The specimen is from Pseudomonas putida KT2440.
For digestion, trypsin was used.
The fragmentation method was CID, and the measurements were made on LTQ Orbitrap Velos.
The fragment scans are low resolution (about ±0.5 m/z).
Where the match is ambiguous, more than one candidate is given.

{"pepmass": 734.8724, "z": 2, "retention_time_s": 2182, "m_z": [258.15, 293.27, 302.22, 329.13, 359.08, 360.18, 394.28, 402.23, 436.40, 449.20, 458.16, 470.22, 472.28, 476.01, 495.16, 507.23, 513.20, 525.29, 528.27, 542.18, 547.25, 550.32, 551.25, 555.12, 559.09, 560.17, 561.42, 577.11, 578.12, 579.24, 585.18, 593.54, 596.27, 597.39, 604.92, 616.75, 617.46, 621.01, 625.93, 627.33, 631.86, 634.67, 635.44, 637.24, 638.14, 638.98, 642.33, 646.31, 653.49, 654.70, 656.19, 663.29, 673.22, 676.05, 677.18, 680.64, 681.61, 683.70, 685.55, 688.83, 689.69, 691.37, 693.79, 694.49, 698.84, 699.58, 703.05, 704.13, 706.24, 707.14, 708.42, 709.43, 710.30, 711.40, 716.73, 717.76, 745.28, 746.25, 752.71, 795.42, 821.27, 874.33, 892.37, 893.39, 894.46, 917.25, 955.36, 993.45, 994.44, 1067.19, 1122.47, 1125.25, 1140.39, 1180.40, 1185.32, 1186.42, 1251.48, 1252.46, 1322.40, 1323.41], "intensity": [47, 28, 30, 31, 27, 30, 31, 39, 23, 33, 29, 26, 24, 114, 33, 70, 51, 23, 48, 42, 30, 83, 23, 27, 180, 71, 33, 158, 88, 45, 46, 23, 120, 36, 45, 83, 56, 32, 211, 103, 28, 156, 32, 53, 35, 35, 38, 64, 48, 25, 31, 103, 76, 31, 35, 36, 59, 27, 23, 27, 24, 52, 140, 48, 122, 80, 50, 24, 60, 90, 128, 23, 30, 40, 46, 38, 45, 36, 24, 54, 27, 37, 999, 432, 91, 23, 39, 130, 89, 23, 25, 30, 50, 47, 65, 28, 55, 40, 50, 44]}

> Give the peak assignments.
329.13: b3, 402.23: y4, 458.16: b4-H2O, 476.01: b4, 513.20: y5-NH3, 559.09: b5-H2O, 577.11: b5, 625.93: y12-H2O(2+), 627.33: y6, 634.67: y12(2+), 656.19: b6-H2O, 699.58: y13(2+), 745.28: b7, 795.42: y8, 892.37: y9, 893.39: y9 M+1, 993.45: y10, 994.44: y10 M+1, 1122.47: y11-H2O, 1180.40: b11, 1251.48: b12, 1252.46: b12 M+1

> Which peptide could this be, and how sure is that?
AEQM[Oxidation]TPAPPQLAAK
Posterior probability: 0.99

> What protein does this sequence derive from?
serine-type D-Ala-D-Ala carboxypeptidase (dacA, Q88DM2), residues 25 to 38.

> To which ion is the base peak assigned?
That's y9 at m/z 892.37, in other words the last 9 residues (PAPPQLAAK), charge 1+.